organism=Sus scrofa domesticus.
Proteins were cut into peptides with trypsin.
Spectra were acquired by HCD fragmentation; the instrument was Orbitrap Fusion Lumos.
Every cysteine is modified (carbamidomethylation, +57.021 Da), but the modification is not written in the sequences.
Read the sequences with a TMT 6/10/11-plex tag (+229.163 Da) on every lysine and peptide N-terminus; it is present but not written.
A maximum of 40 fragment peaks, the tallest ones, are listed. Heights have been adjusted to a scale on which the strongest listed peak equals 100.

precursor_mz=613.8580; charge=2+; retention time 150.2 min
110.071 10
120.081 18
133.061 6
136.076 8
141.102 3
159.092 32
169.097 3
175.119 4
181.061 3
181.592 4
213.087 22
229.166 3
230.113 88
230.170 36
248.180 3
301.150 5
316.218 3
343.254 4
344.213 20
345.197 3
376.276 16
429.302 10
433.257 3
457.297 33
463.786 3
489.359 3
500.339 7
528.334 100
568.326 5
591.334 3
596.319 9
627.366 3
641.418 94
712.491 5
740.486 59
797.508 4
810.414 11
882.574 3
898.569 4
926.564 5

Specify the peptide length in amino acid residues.
Peptide length = 9 residues.

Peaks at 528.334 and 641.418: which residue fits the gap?
The distance between the peaks is 113.084, which fits the residue mass of leucine or isoleucine (L/I), 113.084.

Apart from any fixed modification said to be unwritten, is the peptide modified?
No modifications to list.

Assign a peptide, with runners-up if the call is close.
1. NLAIVWAPN: 0.85
2. NLALVWAPN: 0.10

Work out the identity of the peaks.
528.334,b3
641.418,b4
230.113,y2
740.486,b5
230.170,whole tag
457.297,b2
159.092,imm(W)
213.087,y2-NH3
344.213,b1
429.302,a2
500.339,a3
133.061,y1
926.564,b6
712.491,a5
301.150,y3
898.569,a6
141.102,internal AP-CO
316.218,a1
169.097,internal AP

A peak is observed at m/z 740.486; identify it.
The ion b5 gives the peak at m/z 740.486; it corresponds to the first 5 residues (NLAIV), charge 1+.